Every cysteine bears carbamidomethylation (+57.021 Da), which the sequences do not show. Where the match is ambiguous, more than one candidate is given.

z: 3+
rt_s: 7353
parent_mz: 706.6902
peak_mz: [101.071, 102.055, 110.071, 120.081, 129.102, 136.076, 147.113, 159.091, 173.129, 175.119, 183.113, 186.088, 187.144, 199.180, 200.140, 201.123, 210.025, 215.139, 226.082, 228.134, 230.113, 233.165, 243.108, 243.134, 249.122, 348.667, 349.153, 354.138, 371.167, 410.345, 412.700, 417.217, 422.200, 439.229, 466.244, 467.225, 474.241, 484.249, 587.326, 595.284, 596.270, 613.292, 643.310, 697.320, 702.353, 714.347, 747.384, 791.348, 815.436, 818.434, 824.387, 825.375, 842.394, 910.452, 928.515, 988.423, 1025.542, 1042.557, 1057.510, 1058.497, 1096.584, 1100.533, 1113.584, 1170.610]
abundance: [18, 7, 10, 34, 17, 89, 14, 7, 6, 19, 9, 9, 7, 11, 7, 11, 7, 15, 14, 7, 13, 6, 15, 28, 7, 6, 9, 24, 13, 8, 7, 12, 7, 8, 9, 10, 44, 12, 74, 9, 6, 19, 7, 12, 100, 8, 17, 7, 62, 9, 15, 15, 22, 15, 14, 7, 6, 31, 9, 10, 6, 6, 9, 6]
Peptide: QNQIETQYANLLDLGNQR, confident
Theoretical neutral mass: 2117.0501 Da
Backbone bonds with an ion: 15 of 17
Observed mass: 2117.049 Da
Stretches of unproven order: Q1-N2, N16-Q17
Fragment assignments:
175.119,y1
417.217,y3
474.241,y4
587.326,y5
702.353,y6
815.436,y7
928.515,y8
1042.557,y9
1113.584,y10
243.108,b2
371.167,b3
484.249,b4
613.292,b5
714.347,b6
842.394,b7
1025.542,y9-NH3
1096.584,y10-NH3
226.082,b2-NH3
354.138,b3-NH3
466.244,b4-H2O
467.225,b4-NH3
595.284,b5-H2O
596.270,b5-NH3
697.320,b6-NH3
824.387,b7-H2O
825.375,b7-NH3
988.423,b8-NH3
1058.497,b9-H2O
101.071,a1
186.088,int. AN
200.140,int. NL-CO
215.139,int. IE-CO
228.134,int. NL
230.113,int. TQ
243.134,int. IE
102.055,imm E
136.076,imm Y

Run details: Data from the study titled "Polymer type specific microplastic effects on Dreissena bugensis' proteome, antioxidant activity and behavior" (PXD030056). In terms of species, the sample is from Dreissena rostriformis bugensis. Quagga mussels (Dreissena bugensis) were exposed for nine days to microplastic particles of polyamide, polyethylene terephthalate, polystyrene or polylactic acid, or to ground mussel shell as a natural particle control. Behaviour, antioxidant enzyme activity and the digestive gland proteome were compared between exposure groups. Sample conditions: material: digestive gland. Digest: trypsin. Acquired on Q Exactive HF-X.